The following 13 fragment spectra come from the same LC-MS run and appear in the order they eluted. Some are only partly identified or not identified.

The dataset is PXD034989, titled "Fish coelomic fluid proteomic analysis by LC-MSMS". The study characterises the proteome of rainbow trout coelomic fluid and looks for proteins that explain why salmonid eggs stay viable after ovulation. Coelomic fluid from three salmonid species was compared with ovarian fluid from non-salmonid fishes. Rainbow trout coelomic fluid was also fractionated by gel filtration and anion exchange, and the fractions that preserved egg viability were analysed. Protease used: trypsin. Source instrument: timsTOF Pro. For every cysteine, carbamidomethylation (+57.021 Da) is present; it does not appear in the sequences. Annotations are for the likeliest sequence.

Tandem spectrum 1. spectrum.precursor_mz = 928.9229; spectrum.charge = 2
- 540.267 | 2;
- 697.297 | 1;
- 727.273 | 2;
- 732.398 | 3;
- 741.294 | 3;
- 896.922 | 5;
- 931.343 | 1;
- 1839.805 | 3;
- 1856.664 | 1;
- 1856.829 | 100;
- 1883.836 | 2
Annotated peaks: 540.267 -> y4 | 931.343 -> b8-NH3 | 896.922 -> prec-CH4SO(2+) | 1856.829 -> prec
Putative peptide: M(+15.99)EKDNEANQGAIETYK
Estimated probability: 0.60
Alternatives: none of these (prob. 0.40)
Neutral mass: 1855.831 Da

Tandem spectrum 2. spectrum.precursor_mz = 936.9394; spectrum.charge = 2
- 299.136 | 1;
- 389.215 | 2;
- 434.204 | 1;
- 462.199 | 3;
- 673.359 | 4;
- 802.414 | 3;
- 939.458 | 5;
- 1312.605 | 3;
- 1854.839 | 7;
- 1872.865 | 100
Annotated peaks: 389.215 -> y3 | 673.359 -> y6 | 802.414 -> y7 | 1872.865 -> prec
Putative peptide: SGQYVCNVYEGVQNQK
Estimated probability: 0.60
Alternatives: none of these (prob. 0.40)
Neutral mass: 1871.864 Da

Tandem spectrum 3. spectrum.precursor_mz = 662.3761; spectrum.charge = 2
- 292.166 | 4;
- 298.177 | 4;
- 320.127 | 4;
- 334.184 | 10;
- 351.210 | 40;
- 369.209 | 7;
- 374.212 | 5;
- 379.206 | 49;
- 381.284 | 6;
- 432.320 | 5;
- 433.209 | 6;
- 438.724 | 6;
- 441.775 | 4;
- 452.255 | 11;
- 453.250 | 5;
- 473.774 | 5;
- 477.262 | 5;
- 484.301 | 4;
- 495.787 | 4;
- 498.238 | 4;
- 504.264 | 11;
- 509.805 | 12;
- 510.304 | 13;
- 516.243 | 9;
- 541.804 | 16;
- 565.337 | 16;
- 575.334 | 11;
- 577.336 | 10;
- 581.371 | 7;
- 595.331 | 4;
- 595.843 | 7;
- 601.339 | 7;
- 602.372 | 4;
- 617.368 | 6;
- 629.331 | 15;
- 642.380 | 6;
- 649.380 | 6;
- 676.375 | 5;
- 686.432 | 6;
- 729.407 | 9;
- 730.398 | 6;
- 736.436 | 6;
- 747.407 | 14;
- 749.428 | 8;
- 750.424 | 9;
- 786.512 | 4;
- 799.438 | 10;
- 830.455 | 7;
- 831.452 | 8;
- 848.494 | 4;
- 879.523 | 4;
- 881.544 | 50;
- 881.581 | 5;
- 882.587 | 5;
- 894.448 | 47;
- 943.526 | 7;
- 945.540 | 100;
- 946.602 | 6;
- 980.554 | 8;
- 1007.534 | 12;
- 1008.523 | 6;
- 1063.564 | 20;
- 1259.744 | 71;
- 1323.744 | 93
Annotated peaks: 577.336 -> y5 | 749.428 -> y7 | 848.494 -> y8 | 945.540 -> y9 | 541.804 -> y10(2+) | 379.206 -> b4 | 575.334 -> b6 | 676.375 -> b7 | 747.407 -> b8 | 374.212 -> b8(2+) | 894.448 -> b9 | 1007.534 -> b10 | 504.264 -> b10(2+) | 831.452 -> y8-NH3 | 881.544 -> y9-CH4SO | 509.805 -> y10-CH4SO(2+) | 729.407 -> b8-H2O | 830.455 -> b9-CH4SO | 438.724 -> b9-H2O(2+) | 351.210 -> a4 | 1323.744 -> prec | 298.177 -> PVT internal | 320.127 -> TAM(+15.99) internal | 334.184 -> HPV internal | 433.209 -> TAM(+15.99)L internal | 629.331 -> PVTAM(+15.99)L internal | 510.304 -> y10-CH4SO(2+) M+1
Putative peptide: GALHPVTAM(+15.99)LVAK
Estimated probability: 0.99
Calculated monoisotopic mass: 1322.7380 Da
Precursor mass error: -0.3 ppm
Matched intensity: 65%
Bonds covered: 8 of 12
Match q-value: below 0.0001
Neutral mass: 1322.738 Da

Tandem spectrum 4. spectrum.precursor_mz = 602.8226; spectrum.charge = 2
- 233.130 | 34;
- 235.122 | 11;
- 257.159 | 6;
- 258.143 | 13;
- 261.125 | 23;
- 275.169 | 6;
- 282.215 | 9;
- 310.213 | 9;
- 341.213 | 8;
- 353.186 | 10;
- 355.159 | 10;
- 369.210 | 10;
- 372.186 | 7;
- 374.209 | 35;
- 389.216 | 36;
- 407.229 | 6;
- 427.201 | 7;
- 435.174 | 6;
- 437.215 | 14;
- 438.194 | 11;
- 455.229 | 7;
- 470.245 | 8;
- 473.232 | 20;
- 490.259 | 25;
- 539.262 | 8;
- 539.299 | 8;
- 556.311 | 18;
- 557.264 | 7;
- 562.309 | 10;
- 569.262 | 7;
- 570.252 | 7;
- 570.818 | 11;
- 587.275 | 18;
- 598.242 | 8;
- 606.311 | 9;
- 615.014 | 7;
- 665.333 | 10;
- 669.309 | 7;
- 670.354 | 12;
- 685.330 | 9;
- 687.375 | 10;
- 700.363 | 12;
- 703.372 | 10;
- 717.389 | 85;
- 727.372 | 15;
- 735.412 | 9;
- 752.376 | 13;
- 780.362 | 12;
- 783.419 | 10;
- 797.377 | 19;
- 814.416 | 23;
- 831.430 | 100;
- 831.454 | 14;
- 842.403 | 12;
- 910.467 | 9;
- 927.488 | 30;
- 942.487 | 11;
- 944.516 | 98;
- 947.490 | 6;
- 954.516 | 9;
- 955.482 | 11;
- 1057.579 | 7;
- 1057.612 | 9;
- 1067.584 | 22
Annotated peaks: 275.169 -> y2 | 389.216 -> y3 | 490.259 -> y4 | 717.389 -> y6 | 831.430 -> y7 | 944.516 -> y8 | 1057.612 -> y9 | 261.125 -> b2 | 374.209 -> b3 | 257.159 -> y2-H2O | 258.143 -> y2-NH3 | 372.186 -> y3-NH3 | 473.232 -> y4-NH3 | 587.275 -> y5-NH3 | 700.363 -> y6-NH3 | 814.416 -> y7-NH3 | 927.488 -> y8-NH3 | 310.213 -> b3-CH4SO | 470.245 -> b4-H2O | 233.130 -> a2 | 570.818 -> prec-CH4SO(2+)
Putative peptide: M(+15.99)LLNLNTNQK
Estimated probability: 0.99
Calculated monoisotopic mass: 1203.6282 Da
Precursor mass error: +2.1 ppm
Matched intensity: 58%
Bonds covered: 7 of 9
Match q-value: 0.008
Neutral mass: 1203.631 Da

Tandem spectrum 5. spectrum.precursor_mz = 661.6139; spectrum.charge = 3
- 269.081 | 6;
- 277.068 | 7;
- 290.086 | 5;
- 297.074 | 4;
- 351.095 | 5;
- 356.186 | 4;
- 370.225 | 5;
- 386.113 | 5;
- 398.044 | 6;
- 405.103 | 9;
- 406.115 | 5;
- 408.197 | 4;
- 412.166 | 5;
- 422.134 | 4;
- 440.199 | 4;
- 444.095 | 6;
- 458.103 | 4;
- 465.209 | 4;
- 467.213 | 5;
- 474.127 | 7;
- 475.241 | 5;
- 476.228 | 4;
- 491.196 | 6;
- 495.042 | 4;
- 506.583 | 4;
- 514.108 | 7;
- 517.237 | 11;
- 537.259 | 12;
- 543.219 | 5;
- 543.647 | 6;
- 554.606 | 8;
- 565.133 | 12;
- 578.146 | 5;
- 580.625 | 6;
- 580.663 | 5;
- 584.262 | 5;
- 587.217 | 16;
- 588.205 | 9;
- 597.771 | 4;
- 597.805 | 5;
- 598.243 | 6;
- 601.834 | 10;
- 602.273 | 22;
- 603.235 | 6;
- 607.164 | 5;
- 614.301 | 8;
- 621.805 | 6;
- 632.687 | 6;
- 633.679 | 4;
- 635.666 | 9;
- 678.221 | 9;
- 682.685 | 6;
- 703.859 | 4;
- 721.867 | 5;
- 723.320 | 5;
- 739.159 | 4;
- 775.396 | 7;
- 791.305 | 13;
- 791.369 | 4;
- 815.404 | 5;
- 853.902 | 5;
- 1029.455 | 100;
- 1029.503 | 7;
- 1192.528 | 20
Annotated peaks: 408.197 -> y3 | 465.209 -> y4 | 602.273 -> y5 | 1029.455 -> y9 | 1192.528 -> y10 | 405.103 -> b3 | 565.133 -> b4 | 678.221 -> b5 | 791.305 -> b6 | 584.262 -> y5-H2O
Putative peptide: CDECILYPGCLHGTCK
Estimated probability: 0.99
Calculated monoisotopic mass: 1981.8155 Da
Precursor mass error: +2.2 ppm
Matched intensity: 39%
Bonds covered: 8 of 15
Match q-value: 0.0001
Neutral mass: 1981.820 Da

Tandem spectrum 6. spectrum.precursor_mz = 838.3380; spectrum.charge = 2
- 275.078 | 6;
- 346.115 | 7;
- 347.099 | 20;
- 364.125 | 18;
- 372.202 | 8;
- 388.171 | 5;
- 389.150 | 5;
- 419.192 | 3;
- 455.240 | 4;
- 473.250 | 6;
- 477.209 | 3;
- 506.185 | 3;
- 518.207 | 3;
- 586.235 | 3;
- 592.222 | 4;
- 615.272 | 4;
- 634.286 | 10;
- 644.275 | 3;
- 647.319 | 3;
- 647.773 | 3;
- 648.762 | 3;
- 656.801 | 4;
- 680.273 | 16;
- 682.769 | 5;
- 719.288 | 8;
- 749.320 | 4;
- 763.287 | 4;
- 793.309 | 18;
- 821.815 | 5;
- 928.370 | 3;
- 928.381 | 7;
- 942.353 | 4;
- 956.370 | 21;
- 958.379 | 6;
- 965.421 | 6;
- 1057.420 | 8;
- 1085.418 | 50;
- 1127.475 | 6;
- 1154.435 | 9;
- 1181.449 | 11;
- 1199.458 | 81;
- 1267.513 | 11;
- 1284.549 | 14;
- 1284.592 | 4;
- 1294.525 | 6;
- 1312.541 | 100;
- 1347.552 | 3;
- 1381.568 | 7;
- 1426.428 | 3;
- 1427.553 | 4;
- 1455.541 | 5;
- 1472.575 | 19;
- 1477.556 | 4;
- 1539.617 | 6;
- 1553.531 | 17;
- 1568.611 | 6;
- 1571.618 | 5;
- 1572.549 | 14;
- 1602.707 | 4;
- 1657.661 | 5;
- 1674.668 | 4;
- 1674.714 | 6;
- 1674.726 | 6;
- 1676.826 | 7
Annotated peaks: 364.125 -> y3 | 477.209 -> y4 | 372.202 -> b3 | 473.250 -> b4 | 793.309 -> b6 | 956.370 -> b7 | 1085.418 -> b8 | 1199.458 -> b9 | 1312.541 -> b10 | 1472.575 -> b11 | 346.115 -> y3-H2O | 347.099 -> y3-NH3 | 455.240 -> b4-H2O | 615.272 -> b5-H2O | 1181.449 -> b9-H2O | 1294.525 -> b10-H2O | 647.773 -> b10-H2O(2+) | 1455.541 -> b11-NH3 | 1568.611 -> b12-H2O | 928.381 -> a7 | 1057.420 -> a8 | 1284.549 -> a10 | 275.078 -> CN internal
Putative peptide: KGWTCCYENLCNA
Estimated probability: 0.99
Calculated monoisotopic mass: 1674.6589 Da
Precursor mass error: +1.5 ppm
Matched intensity: 65%
Bonds covered: 8 of 12
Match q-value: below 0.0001
Neutral mass: 1674.661 Da

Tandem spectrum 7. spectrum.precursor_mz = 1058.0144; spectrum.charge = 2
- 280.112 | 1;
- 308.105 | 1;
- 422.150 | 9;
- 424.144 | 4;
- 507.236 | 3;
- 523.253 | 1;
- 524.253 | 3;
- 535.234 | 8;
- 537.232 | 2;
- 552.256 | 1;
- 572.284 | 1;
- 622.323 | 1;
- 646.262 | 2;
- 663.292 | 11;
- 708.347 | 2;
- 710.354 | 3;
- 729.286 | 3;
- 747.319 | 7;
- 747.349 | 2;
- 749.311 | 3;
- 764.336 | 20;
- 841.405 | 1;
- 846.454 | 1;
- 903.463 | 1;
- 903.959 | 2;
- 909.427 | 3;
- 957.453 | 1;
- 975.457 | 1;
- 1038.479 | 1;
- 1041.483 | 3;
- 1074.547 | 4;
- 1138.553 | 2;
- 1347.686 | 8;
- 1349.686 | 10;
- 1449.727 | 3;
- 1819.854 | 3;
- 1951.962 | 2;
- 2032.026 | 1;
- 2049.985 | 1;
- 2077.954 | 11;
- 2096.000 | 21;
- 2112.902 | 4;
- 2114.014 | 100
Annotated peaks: 523.253 -> y4 | 622.323 -> y5 | 909.427 -> y8 | 1038.479 -> y9 | 1347.686 -> y12 | 308.105 -> b2 | 422.150 -> b3 | 747.349 -> b13(2+) | 280.112 -> a2
Putative peptide: CFNFKAPLVEAESVQTM(+15.99)K
Estimated probability: 0.90
Calculated monoisotopic mass: 2114.0176 Da
Precursor mass error: -1.6 ppm
Matched intensity: 11%
Bonds covered: 7 of 17
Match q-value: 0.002
Neutral mass: 2114.014 Da

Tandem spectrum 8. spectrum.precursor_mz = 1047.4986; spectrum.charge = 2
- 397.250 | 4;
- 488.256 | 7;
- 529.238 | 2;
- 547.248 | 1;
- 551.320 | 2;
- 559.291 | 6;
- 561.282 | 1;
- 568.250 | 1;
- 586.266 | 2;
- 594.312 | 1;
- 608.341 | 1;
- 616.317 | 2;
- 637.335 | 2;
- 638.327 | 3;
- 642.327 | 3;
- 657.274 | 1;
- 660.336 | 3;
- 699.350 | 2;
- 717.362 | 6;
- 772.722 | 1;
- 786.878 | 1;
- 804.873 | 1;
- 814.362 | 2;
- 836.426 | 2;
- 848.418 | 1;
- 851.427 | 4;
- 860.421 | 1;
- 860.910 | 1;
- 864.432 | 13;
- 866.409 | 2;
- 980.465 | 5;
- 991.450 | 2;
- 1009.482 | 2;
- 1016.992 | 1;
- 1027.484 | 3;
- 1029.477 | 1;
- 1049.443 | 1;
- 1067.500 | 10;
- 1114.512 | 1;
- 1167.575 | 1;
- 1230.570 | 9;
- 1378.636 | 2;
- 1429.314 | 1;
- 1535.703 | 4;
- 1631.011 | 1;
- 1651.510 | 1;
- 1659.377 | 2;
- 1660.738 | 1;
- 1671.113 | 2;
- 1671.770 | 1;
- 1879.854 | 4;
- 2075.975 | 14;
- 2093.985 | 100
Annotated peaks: 637.335 -> y5 | 851.427 -> y7 | 980.465 -> y8 | 1067.500 -> y9 | 1230.570 -> y10 | 1535.703 -> y13 | 860.421 -> y15(2+) | 1879.854 -> y16 | 488.256 -> b4 | 559.291 -> b5 | 660.336 -> b6 | 717.362 -> b7 | 864.432 -> b8 | 1027.484 -> b9 | 1114.512 -> b10 | 642.327 -> b6-H2O | 699.350 -> b7-H2O | 1009.482 -> b9-H2O | 2093.985 -> prec
Putative peptide: LTCLATGFYSEDVTM(+15.99)TIR
Estimated probability: 0.99
Calculated monoisotopic mass: 2092.9809 Da
Precursor mass error: +0.8 ppm
Matched intensity: 74%
Bonds covered: 11 of 17
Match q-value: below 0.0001
Neutral mass: 2092.983 Da

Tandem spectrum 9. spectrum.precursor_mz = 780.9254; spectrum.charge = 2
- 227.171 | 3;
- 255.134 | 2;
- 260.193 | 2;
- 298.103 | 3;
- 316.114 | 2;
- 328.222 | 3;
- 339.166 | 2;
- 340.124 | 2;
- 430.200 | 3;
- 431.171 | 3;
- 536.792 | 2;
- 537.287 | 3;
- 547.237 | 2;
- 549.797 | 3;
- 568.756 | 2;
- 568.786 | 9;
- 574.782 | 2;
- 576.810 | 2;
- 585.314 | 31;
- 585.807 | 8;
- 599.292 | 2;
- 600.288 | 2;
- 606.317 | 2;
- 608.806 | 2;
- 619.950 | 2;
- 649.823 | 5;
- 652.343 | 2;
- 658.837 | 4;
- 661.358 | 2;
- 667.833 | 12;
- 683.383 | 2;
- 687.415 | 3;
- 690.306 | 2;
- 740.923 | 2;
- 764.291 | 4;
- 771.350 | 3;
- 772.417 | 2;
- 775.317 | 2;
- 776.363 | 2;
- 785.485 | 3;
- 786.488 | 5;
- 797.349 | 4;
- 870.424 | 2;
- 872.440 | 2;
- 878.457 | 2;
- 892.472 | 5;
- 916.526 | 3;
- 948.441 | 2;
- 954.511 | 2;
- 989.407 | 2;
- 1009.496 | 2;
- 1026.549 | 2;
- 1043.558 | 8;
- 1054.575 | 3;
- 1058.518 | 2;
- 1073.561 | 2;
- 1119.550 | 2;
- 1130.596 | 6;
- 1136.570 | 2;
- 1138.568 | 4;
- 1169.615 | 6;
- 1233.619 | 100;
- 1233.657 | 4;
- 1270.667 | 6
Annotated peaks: 260.193 -> y2 | 892.472 -> y8 | 1136.570 -> y10 | 568.786 -> y10(2+) | 1233.619 -> y11 | 667.833 -> y12(2+) | 227.171 -> b2 | 328.222 -> b3 | 1119.550 -> y10-NH3 | 1169.615 -> y11-CH4SO | 608.806 -> y11-NH3(2+) | 1270.667 -> y12-CH4SO | 658.837 -> y12-H2O(2+) | 772.417 -> prec-NH3(2+)
Putative peptide: LLTPPM(+15.99)GTVM(+15.99)DLLK
Estimated probability: 0.85
Alternatives: none of these (prob. 0.15)
Calculated monoisotopic mass: 1559.8303 Da
Precursor mass error: +3.8 ppm
Matched intensity: 49%
Bonds covered: 5 of 13
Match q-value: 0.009
Neutral mass: 1559.836 Da

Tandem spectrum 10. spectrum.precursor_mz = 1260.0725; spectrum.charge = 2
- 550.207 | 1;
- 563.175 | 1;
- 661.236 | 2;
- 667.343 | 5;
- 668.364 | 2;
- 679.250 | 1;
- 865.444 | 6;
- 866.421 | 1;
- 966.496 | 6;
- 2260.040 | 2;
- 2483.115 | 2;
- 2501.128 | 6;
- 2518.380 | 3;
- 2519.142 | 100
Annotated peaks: 667.343 -> y5 | 865.444 -> y7 | 966.496 -> y8 | 2260.040 -> y20 | 679.250 -> b6 | 661.236 -> b6-H2O | 2519.142 -> prec
Putative peptide: VCNM(+15.99)GTCGTGLCLLTPTPPYYK
Estimated probability: 0.60
Alternatives: none of these (prob. 0.40)
Neutral mass: 2518.130 Da

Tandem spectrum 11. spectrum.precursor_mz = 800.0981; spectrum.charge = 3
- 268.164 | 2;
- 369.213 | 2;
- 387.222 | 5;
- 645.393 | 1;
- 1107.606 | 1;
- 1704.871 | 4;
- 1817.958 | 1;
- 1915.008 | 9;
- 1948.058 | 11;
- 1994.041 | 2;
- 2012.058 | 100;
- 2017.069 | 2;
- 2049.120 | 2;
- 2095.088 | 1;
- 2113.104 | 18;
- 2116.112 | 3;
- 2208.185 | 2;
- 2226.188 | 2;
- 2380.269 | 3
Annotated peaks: 645.393 -> y5 | 1107.606 -> y9 | 1704.871 -> y14 | 1817.958 -> y15 | 1915.008 -> y16 | 2012.058 -> y17 | 2113.104 -> y18 | 2226.188 -> y19 | 387.222 -> b4 | 1948.058 -> y17-CH4SO | 1994.041 -> y17-H2O | 2049.120 -> y18-CH4SO | 2095.088 -> y18-H2O | 2208.185 -> y19-H2O | 268.164 -> b3-H2O | 369.213 -> b4-H2O
Putative peptide: ATITPPLPEEIETM(+15.99)TLEQLKK
Estimated probability: 0.90
Calculated monoisotopic mass: 2397.2713 Da
Precursor mass error: +0.5 ppm
Matched intensity: 95%
Bonds covered: 8 of 20
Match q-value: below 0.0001
Neutral mass: 2397.272 Da

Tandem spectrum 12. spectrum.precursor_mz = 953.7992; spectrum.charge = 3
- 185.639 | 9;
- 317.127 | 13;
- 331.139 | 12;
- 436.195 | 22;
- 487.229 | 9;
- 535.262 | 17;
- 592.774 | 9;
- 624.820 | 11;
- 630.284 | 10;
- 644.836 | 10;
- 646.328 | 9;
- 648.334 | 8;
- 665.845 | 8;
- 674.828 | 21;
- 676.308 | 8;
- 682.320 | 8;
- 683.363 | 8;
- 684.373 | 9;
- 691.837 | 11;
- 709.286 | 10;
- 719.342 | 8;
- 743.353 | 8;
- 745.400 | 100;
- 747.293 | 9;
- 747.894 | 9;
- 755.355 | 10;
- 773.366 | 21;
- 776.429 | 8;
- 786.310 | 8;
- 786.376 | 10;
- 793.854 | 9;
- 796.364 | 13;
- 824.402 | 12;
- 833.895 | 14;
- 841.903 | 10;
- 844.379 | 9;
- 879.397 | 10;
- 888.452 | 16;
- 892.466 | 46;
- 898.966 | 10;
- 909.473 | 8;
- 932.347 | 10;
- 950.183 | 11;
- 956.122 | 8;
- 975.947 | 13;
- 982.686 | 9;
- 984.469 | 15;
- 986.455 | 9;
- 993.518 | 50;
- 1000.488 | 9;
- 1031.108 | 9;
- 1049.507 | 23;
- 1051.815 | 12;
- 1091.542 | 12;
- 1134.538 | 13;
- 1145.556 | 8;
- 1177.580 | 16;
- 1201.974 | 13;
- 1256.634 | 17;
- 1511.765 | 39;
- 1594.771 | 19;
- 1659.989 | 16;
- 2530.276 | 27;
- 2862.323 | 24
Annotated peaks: 436.195 -> y3 | 535.262 -> y4 | 745.400 -> y6 | 892.466 -> y7 | 993.518 -> y8 | 1511.765 -> y13 | 331.139 -> b3 | 487.229 -> b5 | 773.366 -> b8 | 1000.488 -> b10 | 1594.771 -> b15 | 1256.634 -> y23-NH3(2+) | 755.355 -> b8-H2O | 317.127 -> CVG internal
Putative peptide: AVCVGGTQLNSNFFVSGQTFPLVTCR
Estimated probability: 0.90
Calculated monoisotopic mass: 2858.3844 Da
Precursor mass error: -3.0 ppm
Matched intensity: 40%
Bonds covered: 11 of 25
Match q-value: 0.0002
Neutral mass: 2858.376 Da

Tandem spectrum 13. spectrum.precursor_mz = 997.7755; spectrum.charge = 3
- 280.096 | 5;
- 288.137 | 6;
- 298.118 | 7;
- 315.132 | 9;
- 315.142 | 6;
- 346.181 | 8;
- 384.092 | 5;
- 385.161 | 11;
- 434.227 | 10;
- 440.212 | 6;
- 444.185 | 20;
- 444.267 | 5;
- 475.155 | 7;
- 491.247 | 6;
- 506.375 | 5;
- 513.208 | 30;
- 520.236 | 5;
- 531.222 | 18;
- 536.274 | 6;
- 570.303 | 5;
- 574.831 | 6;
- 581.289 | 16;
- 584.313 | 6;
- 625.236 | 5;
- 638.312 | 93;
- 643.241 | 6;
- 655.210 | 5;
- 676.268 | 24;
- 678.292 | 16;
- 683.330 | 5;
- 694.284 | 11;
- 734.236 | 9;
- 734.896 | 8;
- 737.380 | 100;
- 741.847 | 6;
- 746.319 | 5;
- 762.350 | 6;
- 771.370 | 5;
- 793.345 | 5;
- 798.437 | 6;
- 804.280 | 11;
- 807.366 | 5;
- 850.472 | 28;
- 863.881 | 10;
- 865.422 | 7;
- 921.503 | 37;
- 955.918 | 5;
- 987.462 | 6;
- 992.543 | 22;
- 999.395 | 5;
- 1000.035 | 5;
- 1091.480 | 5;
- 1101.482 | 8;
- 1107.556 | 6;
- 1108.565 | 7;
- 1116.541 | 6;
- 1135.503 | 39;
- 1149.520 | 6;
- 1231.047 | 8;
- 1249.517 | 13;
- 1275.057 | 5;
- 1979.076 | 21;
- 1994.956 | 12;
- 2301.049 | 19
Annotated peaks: 434.227 -> y4 | 581.289 -> y5 | 638.312 -> y6 | 737.380 -> y7 | 850.472 -> y8 | 921.503 -> y9 | 992.543 -> y10 | 1107.556 -> y11 | 741.847 -> y14(2+) | 1149.520 -> y22(2+) | 1231.047 -> y23(2+) | 444.185 -> b3 | 531.222 -> b4 | 694.284 -> b5 | 793.345 -> b6 | 1135.503 -> b9 | 1091.480 -> y21-NH3(2+) | 298.118 -> b2-H2O | 513.208 -> b4-H2O | 676.268 -> b5-H2O | 1249.517 -> b10-NH3 | 288.137 -> a2 | 315.132 -> QDA internal | 315.142 -> WQ internal | 1108.565 -> y11 M+1
Putative peptide: (+42.01)-SWQSYVDNLMADGSCQDAAIVGFTDAK
Estimated probability: 0.99
Calculated monoisotopic mass: 2990.3062 Da
Precursor mass error: -0.5 ppm
Matched intensity: 65%
Bonds covered: 14 of 26
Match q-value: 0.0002
Neutral mass: 2990.305 Da